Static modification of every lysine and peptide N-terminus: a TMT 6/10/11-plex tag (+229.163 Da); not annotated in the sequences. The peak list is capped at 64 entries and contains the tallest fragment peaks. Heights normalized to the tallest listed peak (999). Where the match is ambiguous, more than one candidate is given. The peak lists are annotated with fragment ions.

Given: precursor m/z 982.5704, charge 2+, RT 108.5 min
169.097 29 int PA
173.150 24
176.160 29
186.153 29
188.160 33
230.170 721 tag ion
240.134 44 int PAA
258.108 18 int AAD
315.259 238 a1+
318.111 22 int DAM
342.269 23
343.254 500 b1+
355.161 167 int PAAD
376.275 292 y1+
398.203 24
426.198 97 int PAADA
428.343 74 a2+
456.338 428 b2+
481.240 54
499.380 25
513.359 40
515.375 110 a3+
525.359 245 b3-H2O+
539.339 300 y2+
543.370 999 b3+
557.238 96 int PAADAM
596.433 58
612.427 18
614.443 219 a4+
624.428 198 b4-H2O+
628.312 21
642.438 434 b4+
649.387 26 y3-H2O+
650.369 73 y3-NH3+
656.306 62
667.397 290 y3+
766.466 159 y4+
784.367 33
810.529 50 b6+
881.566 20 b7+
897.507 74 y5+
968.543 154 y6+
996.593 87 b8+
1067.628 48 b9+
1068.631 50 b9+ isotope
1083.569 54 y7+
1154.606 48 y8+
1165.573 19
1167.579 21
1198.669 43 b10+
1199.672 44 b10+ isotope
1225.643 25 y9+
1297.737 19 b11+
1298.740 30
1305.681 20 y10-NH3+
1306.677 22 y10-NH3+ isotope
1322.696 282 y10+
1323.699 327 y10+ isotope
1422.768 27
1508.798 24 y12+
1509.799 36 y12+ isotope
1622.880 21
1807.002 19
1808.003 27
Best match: LLSVPAADAMVQYK, 99%
Mods: only the fixed ones; Formula: C84[13C]8H152N18[15N]2O24S; Error: +2.3 ppm; Explained intensity: 92%; Bond coverage: 13 of 13; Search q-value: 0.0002; Neutral mass: 1963.126 Da; Order not shown by the fragments: none

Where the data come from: The sample under study is from Drosophila melanogaster. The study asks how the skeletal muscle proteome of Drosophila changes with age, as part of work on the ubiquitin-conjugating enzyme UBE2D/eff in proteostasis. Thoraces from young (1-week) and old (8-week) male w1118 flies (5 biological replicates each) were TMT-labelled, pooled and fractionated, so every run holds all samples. The sample: run type: fraction series; strain: w1118; material: thorax (skeletal muscle), male; mixed conditions: age 1 week and 8 weeks; fraction: 9. Digestion protease: trypsin. Note that the data were acquired on Orbitrap Fusion with HCD fragmentation.